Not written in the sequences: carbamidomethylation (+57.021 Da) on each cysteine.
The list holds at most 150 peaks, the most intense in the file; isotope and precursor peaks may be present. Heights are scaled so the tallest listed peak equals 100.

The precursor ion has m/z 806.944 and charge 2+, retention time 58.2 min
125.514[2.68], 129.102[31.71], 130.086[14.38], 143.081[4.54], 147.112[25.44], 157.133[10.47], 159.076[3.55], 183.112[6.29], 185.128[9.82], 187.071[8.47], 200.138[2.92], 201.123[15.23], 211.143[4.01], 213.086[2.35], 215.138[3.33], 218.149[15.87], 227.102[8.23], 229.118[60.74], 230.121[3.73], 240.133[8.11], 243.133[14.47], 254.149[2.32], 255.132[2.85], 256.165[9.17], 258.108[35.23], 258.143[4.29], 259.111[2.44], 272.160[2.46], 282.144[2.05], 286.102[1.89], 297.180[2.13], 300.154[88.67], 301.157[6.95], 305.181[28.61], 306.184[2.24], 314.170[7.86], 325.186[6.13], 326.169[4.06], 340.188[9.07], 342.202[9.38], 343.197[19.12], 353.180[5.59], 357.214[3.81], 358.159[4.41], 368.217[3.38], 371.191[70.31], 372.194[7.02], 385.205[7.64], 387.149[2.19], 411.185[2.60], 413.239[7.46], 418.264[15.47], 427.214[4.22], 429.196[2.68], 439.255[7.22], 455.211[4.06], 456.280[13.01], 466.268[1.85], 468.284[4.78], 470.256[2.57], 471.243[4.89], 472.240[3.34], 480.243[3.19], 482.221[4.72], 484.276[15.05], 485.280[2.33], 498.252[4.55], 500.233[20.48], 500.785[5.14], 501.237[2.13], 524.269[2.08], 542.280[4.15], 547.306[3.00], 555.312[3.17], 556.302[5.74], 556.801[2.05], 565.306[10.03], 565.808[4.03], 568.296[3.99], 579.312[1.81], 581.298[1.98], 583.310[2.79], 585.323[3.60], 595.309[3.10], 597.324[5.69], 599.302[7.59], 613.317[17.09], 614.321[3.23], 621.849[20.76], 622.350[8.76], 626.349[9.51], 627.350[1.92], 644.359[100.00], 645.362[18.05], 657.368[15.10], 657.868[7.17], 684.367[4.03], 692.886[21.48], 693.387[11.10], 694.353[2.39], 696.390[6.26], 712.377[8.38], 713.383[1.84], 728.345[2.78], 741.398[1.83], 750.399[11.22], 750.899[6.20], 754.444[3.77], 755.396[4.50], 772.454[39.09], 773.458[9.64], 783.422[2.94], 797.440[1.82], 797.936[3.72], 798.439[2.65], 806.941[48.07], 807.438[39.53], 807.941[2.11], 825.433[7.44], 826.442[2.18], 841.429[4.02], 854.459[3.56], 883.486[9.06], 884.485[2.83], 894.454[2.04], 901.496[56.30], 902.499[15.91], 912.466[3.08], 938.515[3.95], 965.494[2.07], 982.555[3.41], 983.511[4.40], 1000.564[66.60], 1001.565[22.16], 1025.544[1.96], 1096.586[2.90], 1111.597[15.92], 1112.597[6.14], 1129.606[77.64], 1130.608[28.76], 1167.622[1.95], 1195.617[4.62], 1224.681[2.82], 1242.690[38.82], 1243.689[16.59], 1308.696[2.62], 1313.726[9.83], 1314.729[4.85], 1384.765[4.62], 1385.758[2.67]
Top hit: LDAALEVEKPEISAK
Posterior probability: 0.99
Close rivals: nothing close
Modifications: none
Formula: C71H121N17O25
Explained intensity: 88%
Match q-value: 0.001
Measured neutral mass: 1611.873 Da
Specificity: one end was not made by the enzyme
Peak annotations:
| m/z | ion |
|---|---|
| 147.11 | y1+ |
| 218.15 | y2+ |
| 305.18 | y3+ |
| 418.26 | y4+ |
| 547.31 | y5+ |
| 644.36 | y6+ |
| 772.45 | y7+ |
| 901.50 | y8+ |
| 1000.56 | y9+ |
| 500.79 | y9++ |
| 1129.61 | y10+ |
| 565.31 | y10++ |
| 1242.69 | y11+ |
| 621.85 | y11++ |
| 1313.73 | y12+ |
| 657.37 | y12++ |
| 1384.77 | y13+ |
| 692.89 | y13++ |
| 750.40 | y14++ |
| 229.12 | b2+ |
| 300.15 | b3+ |
| 371.19 | b4+ |
| 484.28 | b5+ |
| 613.32 | b6+ |
| 841.43 | b8+ |
| 1195.62 | b11+ |
| 1308.70 | b12+ |
| 129.10 | y1-H2O+ |
| 130.09 | y1-NH3+ |
| 200.14 | y2-H2O+ |
| 626.35 | y6-H2O+ |
| 754.44 | y7-H2O+ |
| 883.49 | y8-H2O+ |
| 982.56 | y9-H2O+ |
| 1111.60 | y10-H2O+ |
| 556.30 | y10-H2O++ |
| 1224.68 | y11-H2O+ |
| 684.37 | y13-NH3++ |
| 741.40 | y14-H2O++ |
| 282.14 | b3-H2O+ |
| 353.18 | b4-H2O+ |
| 466.27 | b5-H2O+ |
| 595.31 | b6-H2O+ |
| 201.12 | a2+ |
| 272.16 | a3+ |
| 343.20 | a4+ |
| 456.28 | a5+ |
| 585.32 | a6+ |
| 1167.62 | a11+ |
| 797.94 | prec-H2O++ |
| 806.94 | prec++ |
| 143.08 | internal AA |
| 157.13 | internal AL-CO |
| 159.08 | internal SA |
| 185.13 | internal AL |
| 187.07 | internal DA |
| 215.14 | internal LE-CO |
| 227.10 | internal PE |
| 240.13 | internal EK-H2O |
| 243.13 | internal LE |
| 256.17 | internal AAL |
| 258.11 | internal DAA |
| 258.14 | internal EK |
| 314.17 | internal ALE |
| 340.19 | internal PEI |
| 342.20 | internal LEV |
| 357.21 | internal VEK |
| 358.16 | internal EVE |
| 385.21 | internal AALE |
| 413.24 | internal ALEV |
| 427.21 | internal PEIS |
| 471.24 | internal LEVE |
| 498.25 | internal PEISA |
| 230.12 | b2+ iso1 |
| 259.11 | internal DAA iso1 |
| 301.16 | b3+ iso1 |
| 306.18 | y3+ iso1 |
| 372.19 | b4+ iso1 |
| 485.28 | b5+ iso1 |
| 556.80 | y10-H2O++ iso1 |
| 565.81 | y10++ iso1 |
| 614.32 | b6+ iso1 |
| 622.35 | y11++ iso1 |
| 627.35 | y6-H2O+ iso1 |
| 645.36 | y6+ iso1 |
| 657.87 | y12++ iso1 |
| 693.39 | y13++ iso1 |
| 750.90 | y14++ iso1 |
| 773.46 | y7+ iso1 |
| 798.44 | prec-H2O++ iso1 |
| 807.44 | prec++ iso1 |
| 807.94 | prec++ iso2 |
| 884.49 | y8-H2O+ iso1 |
| 902.50 | y8+ iso1 |
| 1001.57 | y9+ iso1 |
| 1112.60 | y10-H2O+ iso1 |
| 1130.61 | y10+ iso1 |
| 1243.69 | y11+ iso1 |
| 1314.73 | y12+ iso1 |
| 1385.76 | y13+ iso1 |

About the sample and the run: Proteins were cut into peptides with trypsin. Acquisition details: instrument Orbitrap Exploris 480, fragmentation HCD.